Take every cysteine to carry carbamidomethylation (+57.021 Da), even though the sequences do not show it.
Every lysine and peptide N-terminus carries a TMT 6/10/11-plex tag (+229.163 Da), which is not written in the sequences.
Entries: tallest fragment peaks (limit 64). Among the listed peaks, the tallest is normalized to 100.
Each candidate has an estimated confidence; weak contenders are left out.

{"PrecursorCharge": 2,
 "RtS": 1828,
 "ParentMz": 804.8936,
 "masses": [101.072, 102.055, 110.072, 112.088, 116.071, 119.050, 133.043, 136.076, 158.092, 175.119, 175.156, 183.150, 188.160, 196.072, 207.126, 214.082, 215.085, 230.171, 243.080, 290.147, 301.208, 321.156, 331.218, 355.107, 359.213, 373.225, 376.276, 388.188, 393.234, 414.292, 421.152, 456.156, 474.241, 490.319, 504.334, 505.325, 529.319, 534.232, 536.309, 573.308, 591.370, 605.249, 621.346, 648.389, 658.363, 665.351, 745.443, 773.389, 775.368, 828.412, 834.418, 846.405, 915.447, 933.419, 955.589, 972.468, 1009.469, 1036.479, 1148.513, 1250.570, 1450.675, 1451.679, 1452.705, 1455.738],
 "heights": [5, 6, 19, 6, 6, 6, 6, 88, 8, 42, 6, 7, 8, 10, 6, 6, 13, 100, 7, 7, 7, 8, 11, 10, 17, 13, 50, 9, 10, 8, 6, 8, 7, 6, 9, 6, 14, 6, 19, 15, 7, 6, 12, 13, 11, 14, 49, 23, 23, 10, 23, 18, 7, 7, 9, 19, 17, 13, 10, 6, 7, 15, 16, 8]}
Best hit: EVDSDAYYVYR - firm
Modified residues: only the fixed ones; Formula: C70[13C]4H106N15[15N]O24; Calculated monoisotopic mass: 1607.7670 Da; Precursor error: +3.5 ppm; Share of listed intensity explained: 43%; Bond coverage: 6 of 10; Protein match: Platelet-derived growth factor receptor beta (PDGFRB, P09619); Location: 198-208; Organism: Homo sapiens; Measured neutral mass: 1607.773 Da; Order not shown by the fragments: V2-D3, S4-D5, Y8-Y10
Assigned peaks: 175.119 (y1) | 834.418 (y6) | 1036.479 (y8) | 1250.570 (y10) | 359.213 (b1) | 573.308 (b3) | 775.368 (b5) | 846.405 (b6) | 1009.469 (b7) | 158.092 (y1-NH3) | 321.156 (y2-NH3) | 331.218 (a1) | 102.055 (E immonium) | 112.088 (R-NH3 immonium) | 136.076 (Y immonium) | 230.171 (intact tag)

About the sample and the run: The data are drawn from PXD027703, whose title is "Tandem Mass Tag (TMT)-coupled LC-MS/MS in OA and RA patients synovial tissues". The sample was sourced from Homo sapiens. Sample details: run type: fraction series; material: synovial tissue; mixed groups: rheumatoid arthritis pools and osteoarthritis pools; extract: high pH reversed-phase peptide fraction. Cleaved with trypsin. The fragmentation method was HCD, and the measurements were made on Q Exactive.